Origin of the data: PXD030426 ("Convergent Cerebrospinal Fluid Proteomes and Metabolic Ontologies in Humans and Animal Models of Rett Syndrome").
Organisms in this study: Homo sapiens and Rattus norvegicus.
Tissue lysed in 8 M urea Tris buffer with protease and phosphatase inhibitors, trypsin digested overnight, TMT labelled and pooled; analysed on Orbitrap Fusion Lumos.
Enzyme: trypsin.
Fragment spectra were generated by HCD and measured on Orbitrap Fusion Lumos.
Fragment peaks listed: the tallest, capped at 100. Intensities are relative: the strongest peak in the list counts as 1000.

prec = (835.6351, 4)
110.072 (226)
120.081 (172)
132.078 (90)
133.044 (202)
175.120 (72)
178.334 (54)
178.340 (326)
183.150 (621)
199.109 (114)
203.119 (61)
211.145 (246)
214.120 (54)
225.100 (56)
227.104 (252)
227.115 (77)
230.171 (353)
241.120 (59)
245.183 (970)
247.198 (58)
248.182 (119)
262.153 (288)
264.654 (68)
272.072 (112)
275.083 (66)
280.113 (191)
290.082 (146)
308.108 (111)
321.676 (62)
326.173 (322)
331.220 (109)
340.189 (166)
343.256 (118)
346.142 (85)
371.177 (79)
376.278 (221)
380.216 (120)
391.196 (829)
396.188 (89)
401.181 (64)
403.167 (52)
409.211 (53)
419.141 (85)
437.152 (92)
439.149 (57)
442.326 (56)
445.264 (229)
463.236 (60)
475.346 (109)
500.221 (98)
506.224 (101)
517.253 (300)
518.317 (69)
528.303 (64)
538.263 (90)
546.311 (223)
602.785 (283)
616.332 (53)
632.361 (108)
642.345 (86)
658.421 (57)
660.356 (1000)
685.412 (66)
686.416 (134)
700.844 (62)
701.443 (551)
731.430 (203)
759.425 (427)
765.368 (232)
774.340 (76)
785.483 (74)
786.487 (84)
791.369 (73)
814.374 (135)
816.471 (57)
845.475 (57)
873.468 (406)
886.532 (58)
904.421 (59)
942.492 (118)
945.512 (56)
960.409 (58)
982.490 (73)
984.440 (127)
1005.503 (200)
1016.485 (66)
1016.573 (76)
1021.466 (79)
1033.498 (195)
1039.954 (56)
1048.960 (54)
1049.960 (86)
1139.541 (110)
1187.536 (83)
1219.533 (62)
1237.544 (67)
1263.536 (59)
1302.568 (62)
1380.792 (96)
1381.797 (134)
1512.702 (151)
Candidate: (+229.16)-TNTNVNC(+57.02)PIEC(+57.02)FMPLDVQADREDSRE, probability 99%
Explained intensity: 48%
Backbone bonds with an ion: 15 of 25
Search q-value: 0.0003
Stretches of unproven order: P8-I9, F12-M13, P14-D16, V17-D20, R21-E22, S24-E26
Annotated peaks: 120.081 imm. F; 133.044 imm. C(cam); 230.171 whole tag; 326.173 PLD internal; 331.220 b1+; 340.189 PIE internal; 371.177 C(+57.02)PI internal; 391.196 y3+; 396.188 y6++; 401.181 DRE internal; 403.167 IEC(+57.02) internal; 419.141 EC(+57.02)F-H2O internal; 437.152 EC(+57.02)F internal; 439.149 C(+57.02)FM internal; 445.264 b2+; 500.221 C(+57.02)PIE internal; 506.224 y4+; 518.317 a3+; 528.303 b3-H2O+; 546.311 b3+; 602.785 y10++; 632.361 a4+; 642.345 b4-H2O+; 660.356 b4+; 731.430 a5+; 759.425 b5+; 765.368 y13++; 774.340 y6-NH3+; 791.369 y6+; 845.475 a6+; 873.468 b6+; 904.421 y15++; 960.409 y8-NH3+; 984.440 y16++; 1005.503 a7+; 1033.498 b7+; 1039.954 y17-H2O++; 1048.960 y17++; 1187.536 y10-NH3+; 1302.568 y11-NH3+; 1512.702 y13-NH3+